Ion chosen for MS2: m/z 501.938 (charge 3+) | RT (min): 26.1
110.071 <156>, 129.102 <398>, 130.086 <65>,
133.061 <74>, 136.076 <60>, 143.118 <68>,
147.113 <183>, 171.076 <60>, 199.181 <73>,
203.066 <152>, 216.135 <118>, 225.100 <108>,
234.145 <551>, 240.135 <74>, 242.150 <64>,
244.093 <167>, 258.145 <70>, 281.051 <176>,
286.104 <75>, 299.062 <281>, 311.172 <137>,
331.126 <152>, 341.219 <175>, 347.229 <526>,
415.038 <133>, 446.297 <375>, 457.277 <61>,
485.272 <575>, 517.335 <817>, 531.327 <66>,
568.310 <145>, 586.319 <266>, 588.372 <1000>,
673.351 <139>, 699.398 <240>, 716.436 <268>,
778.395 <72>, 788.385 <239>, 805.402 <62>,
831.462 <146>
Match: KQ[Deamidated]GGITSDQAAVISK
Probability: 99%
Also possible: none in contention
Chemical formula: C63H110N18O24 | Monoisotopic mass: 1502.7940 Da | From protein: COMM domain-containing protein 1 (COMMD1, Q8N668) | Residues: 82-96 | Species: Homo sapiens | Observed mass: 1502.792 Da | Order not fixed by the main ion series: K1-Q2, G3-I5
Labelled peaks: 129.102 = y1-H2O, 130.086 = y1-NH3, 147.113 = y1, 203.066 = int(SD), 216.135 = y2-H2O, 234.145 = y2, 240.135 = b2-H2O, 242.150 = int(AAV), 244.093 = int(DQ), 258.145 = b2, 331.126 = int(SDQ), 347.229 = y3, 446.297 = y4, 457.277 = a5, 485.272 = b5, 517.335 = y5, 568.310 = b6-H2O, 586.319 = b6, 588.372 = y6, 673.351 = b7, 699.398 = y7-NH3, 716.436 = y7, 788.385 = b8, 831.462 = y8

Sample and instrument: Taxonomy: Homo sapiens. The protein sample was treated with trypsin for digestion. Fragmentation mode: HCD.